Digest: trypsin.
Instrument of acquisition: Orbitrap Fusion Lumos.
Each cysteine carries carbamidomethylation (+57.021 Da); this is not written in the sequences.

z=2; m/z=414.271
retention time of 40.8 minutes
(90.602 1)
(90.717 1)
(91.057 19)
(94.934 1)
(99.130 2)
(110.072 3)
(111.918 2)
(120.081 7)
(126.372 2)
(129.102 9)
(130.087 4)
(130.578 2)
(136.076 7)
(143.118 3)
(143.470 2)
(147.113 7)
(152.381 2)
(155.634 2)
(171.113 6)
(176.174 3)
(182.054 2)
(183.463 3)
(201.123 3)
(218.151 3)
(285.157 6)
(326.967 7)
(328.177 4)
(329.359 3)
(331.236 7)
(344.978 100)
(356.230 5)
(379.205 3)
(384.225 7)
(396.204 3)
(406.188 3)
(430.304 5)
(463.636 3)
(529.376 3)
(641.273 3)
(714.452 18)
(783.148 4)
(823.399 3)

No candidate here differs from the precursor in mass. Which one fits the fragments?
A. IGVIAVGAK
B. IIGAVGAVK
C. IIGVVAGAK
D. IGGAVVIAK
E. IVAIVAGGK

Select D (IGGAVVIAK). Matched b and y fragment ions: 4 for A, 2 for B, 3 for C, 7 for D and 2 for E.

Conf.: very strong
Labelled peaks: {"129.102": "y1-18", "130.087": "y1-17", "143.118": "a2", "147.113": "y1", "171.113": "b2", "201.123": "y2-17", "218.151": "y2", "285.157": "internal GGAV", "331.236": "y3", "430.304": "y4", "529.376": "y5", "714.452": "y8"}